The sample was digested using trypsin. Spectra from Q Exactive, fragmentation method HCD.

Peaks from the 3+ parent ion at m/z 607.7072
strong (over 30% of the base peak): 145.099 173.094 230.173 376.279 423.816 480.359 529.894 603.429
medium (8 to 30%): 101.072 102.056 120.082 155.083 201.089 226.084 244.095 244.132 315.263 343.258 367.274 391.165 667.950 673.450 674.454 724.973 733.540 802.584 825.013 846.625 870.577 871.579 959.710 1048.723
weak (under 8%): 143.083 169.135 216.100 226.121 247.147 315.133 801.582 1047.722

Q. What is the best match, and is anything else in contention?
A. TAAENEFVLLK(tmt)K(tmt)
How sure: secure, 99%

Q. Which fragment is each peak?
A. 376.279 [y1], 733.540 [y2], 367.274 [y2²⁺], 846.625 [y3], 423.816 [y3²⁺], 959.710 [y4], 480.359 [y4²⁺], 529.894 [y5²⁺], 603.429 [y6²⁺], 667.950 [y7²⁺], 724.973 [y8²⁺], 825.013 [y10²⁺], 173.094 [b2], 244.132 [b3], 155.083 [b2-H2O], 226.121 [b3-H2O], 145.099 [a2], 143.083 [int. AA], 201.089 [int. AE], 216.100 [int. EN-CO], 226.084 [int. EN-H2O], 244.095 [int. EN], 247.147 [int. FV], 315.133 [int. AEN], 391.165 [int. NEF], 102.056 [immonium E], 120.082 [immonium F], 230.173 [whole tag]

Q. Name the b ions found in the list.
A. b2 and b3.

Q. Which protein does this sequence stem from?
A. Keratin, type II cytoskeletal 74 (Krt74, Q6IFZ9, Mus musculus), residues 204 to 215 (not unique: other genes encoding it, 2).